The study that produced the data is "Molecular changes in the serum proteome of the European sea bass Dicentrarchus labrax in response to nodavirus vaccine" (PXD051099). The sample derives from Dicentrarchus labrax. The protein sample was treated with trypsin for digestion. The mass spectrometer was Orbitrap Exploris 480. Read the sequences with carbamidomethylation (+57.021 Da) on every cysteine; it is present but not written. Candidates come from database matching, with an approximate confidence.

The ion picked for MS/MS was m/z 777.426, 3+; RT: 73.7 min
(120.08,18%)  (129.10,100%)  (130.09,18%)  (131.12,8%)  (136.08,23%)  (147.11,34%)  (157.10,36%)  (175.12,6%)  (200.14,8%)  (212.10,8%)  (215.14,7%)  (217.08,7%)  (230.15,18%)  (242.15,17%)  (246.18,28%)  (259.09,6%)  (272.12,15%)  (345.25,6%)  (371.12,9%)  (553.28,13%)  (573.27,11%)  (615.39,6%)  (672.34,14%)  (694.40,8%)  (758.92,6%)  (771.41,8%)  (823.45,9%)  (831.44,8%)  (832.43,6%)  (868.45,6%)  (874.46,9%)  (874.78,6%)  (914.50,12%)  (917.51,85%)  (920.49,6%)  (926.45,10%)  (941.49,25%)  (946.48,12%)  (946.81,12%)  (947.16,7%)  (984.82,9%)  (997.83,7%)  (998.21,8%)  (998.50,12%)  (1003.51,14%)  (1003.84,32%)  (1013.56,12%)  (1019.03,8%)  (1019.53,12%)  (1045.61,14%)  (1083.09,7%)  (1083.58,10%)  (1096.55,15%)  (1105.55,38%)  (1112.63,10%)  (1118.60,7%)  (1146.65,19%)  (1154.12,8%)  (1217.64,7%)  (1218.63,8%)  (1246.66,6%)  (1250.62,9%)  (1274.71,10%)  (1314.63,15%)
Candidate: NKNILTTEVVIPNYDVEAGIK 0.90
PTMs: none; Matched intensity: 30%; Bond coverage: 6 of 20; Species: Dicentrarchus labrax
Fragment matches: 129.10 [y1-H2O+] | 130.09 [y1-NH3+] | 136.08 [imm Y] | 147.11 [y1+] | 553.28 [y10++] | 874.46 [y16++] | 914.50 [b8+] | 1013.56 [b9+] | 1083.58 [b20-H2O++] | 1105.55 [y10+] | 1112.63 [b10+] | 1218.63 [y11+]